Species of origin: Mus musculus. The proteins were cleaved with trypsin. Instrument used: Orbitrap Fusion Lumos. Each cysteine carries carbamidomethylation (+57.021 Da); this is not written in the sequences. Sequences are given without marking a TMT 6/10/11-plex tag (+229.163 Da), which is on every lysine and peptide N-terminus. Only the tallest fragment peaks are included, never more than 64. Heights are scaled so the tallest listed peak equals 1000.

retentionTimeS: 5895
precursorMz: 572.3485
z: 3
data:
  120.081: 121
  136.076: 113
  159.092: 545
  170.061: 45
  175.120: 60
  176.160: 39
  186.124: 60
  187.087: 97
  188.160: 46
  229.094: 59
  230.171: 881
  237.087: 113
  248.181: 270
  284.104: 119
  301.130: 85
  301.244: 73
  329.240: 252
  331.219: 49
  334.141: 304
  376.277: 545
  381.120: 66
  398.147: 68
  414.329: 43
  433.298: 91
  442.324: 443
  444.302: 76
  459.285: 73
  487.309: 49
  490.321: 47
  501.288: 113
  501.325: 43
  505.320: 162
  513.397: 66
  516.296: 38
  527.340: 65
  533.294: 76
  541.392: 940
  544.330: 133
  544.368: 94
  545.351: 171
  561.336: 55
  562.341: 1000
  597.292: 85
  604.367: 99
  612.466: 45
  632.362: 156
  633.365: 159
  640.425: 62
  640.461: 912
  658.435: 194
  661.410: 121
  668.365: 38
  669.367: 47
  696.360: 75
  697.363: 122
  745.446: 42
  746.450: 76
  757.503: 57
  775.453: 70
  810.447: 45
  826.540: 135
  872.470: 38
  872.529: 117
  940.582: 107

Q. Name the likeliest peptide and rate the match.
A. VIVVWNNVGEK - secure, 99%

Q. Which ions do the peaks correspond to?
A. 159.092 [immonium W], 229.094 [NN internal], 230.171 [intact tag], 301.130 [WN internal], 301.244 [a1], 329.240 [b1], 376.277 [y1], 414.329 [a2], 442.324 [b2], 487.309 [y2-H2O], 505.320 [y2], 513.397 [a3], 541.392 [b3], 544.330 [y3-H2O], 562.341 [y3], 612.466 [a4], 640.461 [b4], 661.410 [y4], 775.453 [y5], 826.540 [b5], 872.470 [y6-NH3], 940.582 [b6]

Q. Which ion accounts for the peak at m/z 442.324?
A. Assignment for m/z 442.324: b2, i.e. the first 2 residues (VI), charge 1+.